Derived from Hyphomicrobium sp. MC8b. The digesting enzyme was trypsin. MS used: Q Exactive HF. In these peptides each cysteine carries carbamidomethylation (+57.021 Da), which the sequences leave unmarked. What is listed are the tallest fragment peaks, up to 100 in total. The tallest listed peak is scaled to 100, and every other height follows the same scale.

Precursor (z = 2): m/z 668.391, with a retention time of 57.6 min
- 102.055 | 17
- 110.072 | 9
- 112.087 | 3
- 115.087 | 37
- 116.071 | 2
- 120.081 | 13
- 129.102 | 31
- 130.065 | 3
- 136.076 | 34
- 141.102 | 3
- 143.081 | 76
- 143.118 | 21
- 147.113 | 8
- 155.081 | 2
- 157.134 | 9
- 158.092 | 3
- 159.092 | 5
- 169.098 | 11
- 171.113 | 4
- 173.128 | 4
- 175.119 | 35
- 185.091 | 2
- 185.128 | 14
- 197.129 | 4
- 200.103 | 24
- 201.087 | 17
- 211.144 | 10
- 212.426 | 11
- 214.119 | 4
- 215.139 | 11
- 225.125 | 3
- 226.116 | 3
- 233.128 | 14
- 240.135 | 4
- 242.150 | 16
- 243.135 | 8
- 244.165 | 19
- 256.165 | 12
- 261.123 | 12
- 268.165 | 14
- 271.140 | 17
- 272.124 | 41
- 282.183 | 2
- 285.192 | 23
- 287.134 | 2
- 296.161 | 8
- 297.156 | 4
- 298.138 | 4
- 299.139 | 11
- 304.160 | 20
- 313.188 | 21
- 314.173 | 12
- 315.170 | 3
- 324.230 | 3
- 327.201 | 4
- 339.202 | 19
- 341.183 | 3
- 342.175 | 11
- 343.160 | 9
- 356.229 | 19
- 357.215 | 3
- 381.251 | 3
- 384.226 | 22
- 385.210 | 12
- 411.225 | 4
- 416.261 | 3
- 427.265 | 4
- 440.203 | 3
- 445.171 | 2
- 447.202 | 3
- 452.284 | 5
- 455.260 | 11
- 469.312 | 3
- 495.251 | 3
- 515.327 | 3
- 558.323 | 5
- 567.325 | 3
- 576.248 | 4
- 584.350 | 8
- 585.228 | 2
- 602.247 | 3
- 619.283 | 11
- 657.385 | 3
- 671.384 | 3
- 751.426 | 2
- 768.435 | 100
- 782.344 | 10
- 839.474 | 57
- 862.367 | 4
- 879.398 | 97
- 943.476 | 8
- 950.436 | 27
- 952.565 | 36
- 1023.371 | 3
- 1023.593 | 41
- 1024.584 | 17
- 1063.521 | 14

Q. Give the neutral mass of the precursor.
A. From (m/z − 1.00728) × 2 we get 1334.767 Da.

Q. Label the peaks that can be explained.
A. 175.119: y1 | 416.261: y4 | 584.350: y6 | 671.384: y7 | 768.435: y8 | 839.474: y9 | 952.565: y10 | 1023.593: y11 | 143.081: b2 | 200.103: b3 | 313.188: b4 | 384.226: b5 | 158.092: y1-17 | 567.325: y6-17 | 115.087: a2 | 285.192: a4 | 356.229: a5 | 240.135: internal PAA | 242.150: internal AGI | 256.165: internal AIA | 282.183: internal IAP | 112.087: Imm-R-17

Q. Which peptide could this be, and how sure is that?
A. AAGIAIAPSPAALGR [0.99]
Likely also present: AAELAPYWEER, charge 2, m/z 667.82; its peaks: 272.124: b3 | 304.160: y2 | 385.210: b4 | 619.283: y4 | 782.344: y5 | 879.398: y6 | 950.436: y7 | 1063.521: y8